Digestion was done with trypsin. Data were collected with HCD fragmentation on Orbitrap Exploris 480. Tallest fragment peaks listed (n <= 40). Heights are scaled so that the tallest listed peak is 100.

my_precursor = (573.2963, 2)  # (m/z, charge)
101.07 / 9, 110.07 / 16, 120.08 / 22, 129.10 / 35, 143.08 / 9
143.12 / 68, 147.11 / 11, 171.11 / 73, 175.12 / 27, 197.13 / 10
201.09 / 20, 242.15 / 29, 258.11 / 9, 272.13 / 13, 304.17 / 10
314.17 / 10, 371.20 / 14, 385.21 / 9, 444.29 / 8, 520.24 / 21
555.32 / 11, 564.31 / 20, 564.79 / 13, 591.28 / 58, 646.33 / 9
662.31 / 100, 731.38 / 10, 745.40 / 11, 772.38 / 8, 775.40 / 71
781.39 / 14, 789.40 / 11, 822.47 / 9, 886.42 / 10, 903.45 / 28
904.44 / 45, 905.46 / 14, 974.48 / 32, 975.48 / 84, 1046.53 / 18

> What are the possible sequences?
VAAELAASEER [almost certain, 99%]

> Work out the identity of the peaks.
{"y6+": 662.31, "y9+": 975.48, "b2+": 171.11, "y7+": 775.40, "a2+": 143.12, "y5+": 591.28, "y8+": 904.44, "b3+": 242.15, "y1+": 175.12, "y4+": 520.24, "int(AE)": 201.09, "y10+": 1046.53, "b4+": 371.20, "precursor-NH3++": 564.79, "int(AAE)": 272.13, "b6+": 555.32, "int(AEL)": 314.17, "y8-H2O+": 886.42, "y2+": 304.17, "int(AA)": 143.08}

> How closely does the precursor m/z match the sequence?
The computed m/z is 573.2935; the error is therefore +4.9 ppm.